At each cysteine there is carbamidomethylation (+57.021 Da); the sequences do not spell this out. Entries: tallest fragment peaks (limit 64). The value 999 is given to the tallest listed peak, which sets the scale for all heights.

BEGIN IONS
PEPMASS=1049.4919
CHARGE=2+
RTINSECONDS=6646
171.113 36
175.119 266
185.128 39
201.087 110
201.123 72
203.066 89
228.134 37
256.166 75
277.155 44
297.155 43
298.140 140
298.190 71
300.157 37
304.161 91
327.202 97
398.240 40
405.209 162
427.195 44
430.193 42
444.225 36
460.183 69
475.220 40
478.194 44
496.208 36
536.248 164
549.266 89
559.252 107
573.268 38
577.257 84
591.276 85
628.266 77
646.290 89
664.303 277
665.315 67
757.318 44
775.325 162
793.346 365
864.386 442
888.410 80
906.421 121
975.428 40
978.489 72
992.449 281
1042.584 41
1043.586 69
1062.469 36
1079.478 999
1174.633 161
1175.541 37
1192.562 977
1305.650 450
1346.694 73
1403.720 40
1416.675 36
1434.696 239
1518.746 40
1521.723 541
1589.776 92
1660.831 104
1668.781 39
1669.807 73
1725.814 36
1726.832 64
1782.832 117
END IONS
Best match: DSLGGFSEILSQAEQMTER (near certain, 99%)
Chemical formula: C87H140N24O34S | Monoisotopic mass: 2096.9684 Da | Explained intensity: 69% | Bond coverage: 14 of 18 | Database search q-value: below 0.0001
Annotated peaks: y1 = 175.119 | y2 = 304.161 | y3 = 405.209 | y4 = 536.248 | y7 = 864.386 | y8 = 992.449 | y9 = 1079.478 | y10 = 1192.562 | y13 = 1521.723 | y14 = 1668.781 | y15 = 1725.814 | y16 = 1782.832 | b2 = 203.066 | b5 = 430.193 | b6 = 577.257 | b8 = 793.346 | b9 = 906.421 | y8-NH3 = 975.428 | y10-NH3 = 1175.541 | b3-H2O = 298.140 | b6-H2O = 559.252 | b7-H2O = 646.290 | b8-H2O = 775.325 | b9-H2O = 888.410 | b14-H2O = 1416.675 | a6 = 549.266 | int(LG) = 171.113 | int(AE) = 201.087 | int(SL) = 201.123 | int(LGG) = 228.134 | int(AEQM) = 460.183 | y15 13C = 1726.832

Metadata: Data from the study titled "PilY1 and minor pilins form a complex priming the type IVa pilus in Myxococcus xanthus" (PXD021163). The biological material was derived from Myxococcus xanthus DK 1622. Sample conditions: strain: DK1622 derivative. Digested with trypsin. MS used: Q Exactive.